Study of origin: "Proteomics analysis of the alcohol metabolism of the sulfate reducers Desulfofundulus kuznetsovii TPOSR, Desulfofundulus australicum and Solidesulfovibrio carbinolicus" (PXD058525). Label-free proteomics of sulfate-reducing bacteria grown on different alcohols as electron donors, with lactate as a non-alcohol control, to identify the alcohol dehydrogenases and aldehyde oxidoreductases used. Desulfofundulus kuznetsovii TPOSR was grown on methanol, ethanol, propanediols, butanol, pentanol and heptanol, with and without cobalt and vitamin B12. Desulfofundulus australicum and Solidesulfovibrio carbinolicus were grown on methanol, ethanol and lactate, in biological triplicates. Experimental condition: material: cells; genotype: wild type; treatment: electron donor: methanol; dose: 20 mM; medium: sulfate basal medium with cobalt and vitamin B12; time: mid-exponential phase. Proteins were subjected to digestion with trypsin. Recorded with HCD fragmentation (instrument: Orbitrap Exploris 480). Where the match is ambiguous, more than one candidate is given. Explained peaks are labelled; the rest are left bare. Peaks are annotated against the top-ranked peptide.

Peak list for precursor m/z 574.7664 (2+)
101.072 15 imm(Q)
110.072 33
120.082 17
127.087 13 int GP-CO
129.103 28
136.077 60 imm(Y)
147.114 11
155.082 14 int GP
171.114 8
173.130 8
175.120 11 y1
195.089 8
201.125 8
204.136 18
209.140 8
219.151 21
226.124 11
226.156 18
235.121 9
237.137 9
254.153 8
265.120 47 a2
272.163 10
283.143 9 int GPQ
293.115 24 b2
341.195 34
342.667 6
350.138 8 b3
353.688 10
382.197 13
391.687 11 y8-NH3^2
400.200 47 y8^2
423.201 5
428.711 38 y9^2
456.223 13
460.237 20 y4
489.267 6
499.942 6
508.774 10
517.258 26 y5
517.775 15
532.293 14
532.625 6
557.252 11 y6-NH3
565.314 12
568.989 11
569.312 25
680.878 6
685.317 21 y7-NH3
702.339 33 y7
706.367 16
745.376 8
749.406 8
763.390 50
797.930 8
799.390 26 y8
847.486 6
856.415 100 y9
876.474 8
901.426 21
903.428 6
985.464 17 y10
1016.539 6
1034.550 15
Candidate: YEGPQGGPGMR (confidence 99%)
Mods: none
Theoretical neutral mass: 1147.5080 Da
Precursor mass error: +8.9 ppm
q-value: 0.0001
Residues whose order the peaks leave open: Q5-G6, P8-M10